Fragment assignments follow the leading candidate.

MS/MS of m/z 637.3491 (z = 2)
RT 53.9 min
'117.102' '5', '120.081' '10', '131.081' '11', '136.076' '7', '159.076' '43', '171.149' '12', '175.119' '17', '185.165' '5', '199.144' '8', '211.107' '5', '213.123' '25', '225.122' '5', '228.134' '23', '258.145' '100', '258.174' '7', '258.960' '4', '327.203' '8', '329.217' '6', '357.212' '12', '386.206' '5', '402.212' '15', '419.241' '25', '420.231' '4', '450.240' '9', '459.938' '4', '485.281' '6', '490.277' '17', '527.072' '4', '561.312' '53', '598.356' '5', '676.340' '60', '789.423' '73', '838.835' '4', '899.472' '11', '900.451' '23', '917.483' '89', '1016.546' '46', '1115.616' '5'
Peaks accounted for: imm. F (120.08) | a2 (131.08) | b2 (159.08) | VV-CO internal (171.15) | y1 (175.12) | VV internal (199.14) | VQ internal (228.13) | b3 (258.15) | VVQ internal (327.20) | a4 (329.22) | b4 (357.21) | y7-H2O 2+ (386.21) | y3-NH3 (402.21) | y3 (419.24) | y8-H2O 2+ (450.24) | y4 (490.28) | y5 (561.31) | b6 (598.36) | y6 (676.34) | y7 (789.42) | y8-H2O (899.47) | y8-NH3 (900.45) | y8 (917.48) | y9 (1016.55) | y10 (1115.62)
Call: SAVVQIDAAPFR
Estimated confidence: almost certain
Modifications: none
Theoretical neutral mass: 1272.6826 Da
Precursor mass error: +0.8 ppm
From protein: 40S ribosomal protein S8 (ASPBRDRAFT_193785, A0A1L9UTP4)
Protein positions: 99-110
Species: Aspergillus brasiliensis
Measured neutral mass: 1272.684 Da
Residues the ladder does not order: S1-A2, P10-F11

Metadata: The sample originates from Aspergillus brasiliensis CBS 101740. The digest was prepared with trypsin. The data come from Q Exactive HF.